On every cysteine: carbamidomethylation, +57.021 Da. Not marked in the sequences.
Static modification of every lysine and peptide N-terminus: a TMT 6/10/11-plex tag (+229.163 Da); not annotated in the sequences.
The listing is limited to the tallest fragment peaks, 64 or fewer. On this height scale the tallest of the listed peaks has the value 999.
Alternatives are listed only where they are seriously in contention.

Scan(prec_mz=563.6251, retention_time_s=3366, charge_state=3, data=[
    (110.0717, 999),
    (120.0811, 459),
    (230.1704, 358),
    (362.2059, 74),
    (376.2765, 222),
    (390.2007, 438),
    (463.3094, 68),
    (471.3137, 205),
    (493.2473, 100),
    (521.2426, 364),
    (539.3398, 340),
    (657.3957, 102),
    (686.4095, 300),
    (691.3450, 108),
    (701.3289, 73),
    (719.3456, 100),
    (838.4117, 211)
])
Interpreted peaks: imm. H = 110.07 | imm. F = 120.08 | b1 = 390.20 | b2 = 521.24 | whole tag = 230.17 | y2 = 539.34 | y3 = 686.41 | y1 = 376.28 | a4 = 691.35 | b4 = 719.35 | a2 = 493.25 | a1 = 362.21 | b4-H2O = 701.33
Top hit: CMPTFHFYK [almost certain, 99%]
Modifications: only the fixed ones | Formula: C74[13C]8H119N15[15N]2O17S2 | Precursor error: -5.1 ppm | Matched intensity: 87% | Backbone bonds with an ion: 6 of 8 | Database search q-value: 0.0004 | Observed mass: 1687.853 Da

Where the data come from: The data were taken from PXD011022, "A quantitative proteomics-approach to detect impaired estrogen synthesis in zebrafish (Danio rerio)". The sample under study is from Danio rerio. Conditions of this sample: material: testis; time: 21 days exposure. The protein sample was treated with trypsin for digestion. The instrument in this experiment was Q Exactive.